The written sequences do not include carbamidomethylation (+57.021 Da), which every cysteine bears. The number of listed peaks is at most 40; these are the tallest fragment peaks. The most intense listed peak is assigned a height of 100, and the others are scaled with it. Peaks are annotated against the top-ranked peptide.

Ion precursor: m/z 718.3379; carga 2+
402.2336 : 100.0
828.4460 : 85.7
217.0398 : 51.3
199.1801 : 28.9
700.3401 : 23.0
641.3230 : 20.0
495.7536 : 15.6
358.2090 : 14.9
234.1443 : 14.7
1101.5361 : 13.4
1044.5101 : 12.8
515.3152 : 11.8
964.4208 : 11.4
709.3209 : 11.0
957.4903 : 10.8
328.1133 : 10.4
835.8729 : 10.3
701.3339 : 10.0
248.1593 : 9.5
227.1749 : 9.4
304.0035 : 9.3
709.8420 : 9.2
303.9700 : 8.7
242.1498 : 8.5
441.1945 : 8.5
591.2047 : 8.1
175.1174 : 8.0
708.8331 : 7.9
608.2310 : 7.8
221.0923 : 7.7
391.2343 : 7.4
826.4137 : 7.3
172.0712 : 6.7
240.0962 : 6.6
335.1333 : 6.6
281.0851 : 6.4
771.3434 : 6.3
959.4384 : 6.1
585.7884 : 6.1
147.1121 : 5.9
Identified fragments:
y1 +K 147.1121
y2 +S 234.1443
y4 +PA 402.2336
y5 +I 515.3152
y8 +PSE 828.4460
y9 +E 957.4903
y10 +S 1044.5101
y11 +G 1101.5361
b2 +YG 221.0923
b3 +N 335.1333
b6 +GSE 608.2310
b6-NH3 591.2047
precursor-H2O++ 709.3209
internal GN 172.0712
Possible sequences:
* YGNGSEPSEIPASK	confident, 99%
Modified residues: none | Formula: C61H94N16O24 | Theoretical neutral mass: 1434.6627 Da | Backbone bonds with an ion: 9 of 13 | Protein: Ankyrin repeat and LEM domain-containing protein 2 (ANKLE2, E1BFD1) | Location: 823-836 | Species: Bos taurus | Precursor neutral mass: 1434.661 Da | Order taken from the database: Y1-G2, P7-E9, P11-A12

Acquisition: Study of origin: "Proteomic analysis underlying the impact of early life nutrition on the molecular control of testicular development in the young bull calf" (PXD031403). The biological source of the sample is Bos taurus. Recorded for this sample: material: testes parenchyma. The proteins had been digested by trypsin. The spectra come from Q Exactive, and fragmentation was by HCD.